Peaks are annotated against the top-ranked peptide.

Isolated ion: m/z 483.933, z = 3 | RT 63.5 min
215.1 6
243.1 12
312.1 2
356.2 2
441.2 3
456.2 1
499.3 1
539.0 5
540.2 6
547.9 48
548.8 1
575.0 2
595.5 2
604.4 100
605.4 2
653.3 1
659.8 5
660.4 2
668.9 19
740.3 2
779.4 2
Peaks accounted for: y2 (312.1), y3 (441.2), y4 (540.2), y5 (653.3), y9^2+ (547.9), y10^2+ (604.4), y11^2+ (668.9), b2 (243.1), b3 (356.2), y10-H2O^2+ (595.5), y11-H2O^2+ (659.8), a2 (215.1)
Assignment: IELPQFS(-h2o)IVEHR
Probability: 0.75
Other contenders: none of these (0.25)

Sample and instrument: Organisms in this study: Mus musculus and Rattus norvegicus. Sample details: material: brain membrane fraction; treatment: affinity purification with anti-GBRA1; method: Orbitrap Elite, CID top10. The digest was prepared with trypsin. Fragments were measured at unit resolution, so match them within 0.5 m/z.